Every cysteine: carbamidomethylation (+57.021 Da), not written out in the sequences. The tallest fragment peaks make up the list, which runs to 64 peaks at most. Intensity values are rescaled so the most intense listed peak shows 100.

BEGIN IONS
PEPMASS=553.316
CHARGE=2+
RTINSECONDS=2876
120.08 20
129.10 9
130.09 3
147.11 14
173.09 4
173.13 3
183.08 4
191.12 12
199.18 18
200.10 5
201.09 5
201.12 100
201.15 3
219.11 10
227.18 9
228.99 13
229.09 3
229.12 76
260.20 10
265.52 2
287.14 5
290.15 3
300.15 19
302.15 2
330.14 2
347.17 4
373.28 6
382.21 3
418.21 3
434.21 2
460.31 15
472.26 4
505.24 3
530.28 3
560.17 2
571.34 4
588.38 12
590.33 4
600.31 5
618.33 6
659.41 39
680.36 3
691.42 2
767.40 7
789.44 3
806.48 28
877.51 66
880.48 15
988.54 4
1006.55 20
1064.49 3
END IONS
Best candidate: VEAFAQSLLK
Reliability: confident, 99%
Monoisotopic mass: 1104.6179 Da
Bonds covered: 9 of 9
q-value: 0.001
Ion assignments:
* 120.08 = F immonium
* 129.10 = y(1)-H2O
* 130.09 = y(1)-NH3
* 147.11 = y(1)
* 173.09 = internal EA-CO
* 183.08 = internal EA-H2O
* 191.12 = internal AF-CO
* 199.18 = internal LL-CO
* 200.10 = internal AQ
* 201.09 = internal EA
* 201.12 = a(2)
* 219.11 = internal AF
* 227.18 = internal LL
* 229.12 = b(2)
* 260.20 = y(2)
* 287.14 = internal AQS
* 290.15 = internal AFA
* 300.15 = b(3)
* 347.17 = internal FAQ
* 373.28 = y(3)
* 434.21 = internal FAQS
* 460.31 = y(4)
* 571.34 = y(5)-NH3
* 588.38 = y(5)
* 659.41 = y(6)
* 806.48 = y(7)
* 877.51 = y(8)
* 988.54 = y(9)-H2O
* 1006.55 = y(9)

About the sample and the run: Conditions of this sample: organism: Metallosphaera javensis and Candidatus Micrarchaeota ARM-1; material: whole cells; treatment: co-culture with symbiont ARM-1. The proteins underwent trypsin digestion. The measurements used Orbitrap Exploris 480 as the mass spectrometer and HCD for fragmentation.